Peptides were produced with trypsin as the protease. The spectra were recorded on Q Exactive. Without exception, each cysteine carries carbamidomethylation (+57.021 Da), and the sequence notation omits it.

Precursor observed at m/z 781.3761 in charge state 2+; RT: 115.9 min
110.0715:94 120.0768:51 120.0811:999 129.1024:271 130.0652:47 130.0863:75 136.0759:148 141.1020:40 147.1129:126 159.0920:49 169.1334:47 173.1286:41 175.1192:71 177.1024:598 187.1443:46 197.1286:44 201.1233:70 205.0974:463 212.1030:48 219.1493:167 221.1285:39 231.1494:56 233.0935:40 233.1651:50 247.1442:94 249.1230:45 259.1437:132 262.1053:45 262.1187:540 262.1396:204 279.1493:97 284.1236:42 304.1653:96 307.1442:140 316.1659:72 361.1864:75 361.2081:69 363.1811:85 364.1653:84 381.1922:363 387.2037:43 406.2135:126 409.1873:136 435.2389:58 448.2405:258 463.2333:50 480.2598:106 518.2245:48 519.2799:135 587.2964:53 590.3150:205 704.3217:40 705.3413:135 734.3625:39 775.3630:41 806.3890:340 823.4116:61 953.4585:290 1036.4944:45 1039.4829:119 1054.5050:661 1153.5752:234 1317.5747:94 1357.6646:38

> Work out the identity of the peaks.
147.1129 y1 +K
262.1396 y2 +D
361.2081 y3 +V
448.2405 y4 +S
519.2799 y5 +A
590.3150 y6 +A
705.3413 y7 +D
806.3890 y8 +T
953.4585 y9 +F
1054.5050 y10 +T
1153.5752 y11 +V
1357.6646 y13 +GF
205.0974 b2 +GF
262.1187 b3 +G
409.1873 b4 +F
129.1024 y1-18
130.0863 y1-17
1036.4944 y10-18
177.1024 a2
381.1922 a4
173.1286 VT-28 internal
201.1233 VT internal
219.1493 FV-28 internal
221.1285 TF-28 internal
247.1442 FV internal
249.1230 TF internal
304.1653 GFV internal
120.0811 immonium F

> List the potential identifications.
* GFGFVTFTDAASVDK, 90%

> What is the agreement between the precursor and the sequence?
The m/z calculates to 781.3803, so the error is -5.4 ppm.

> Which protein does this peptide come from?
RNA-binding protein Musashi homolog 2 (LOC127363455, A0A8C4HZS3), residues 63 to 77.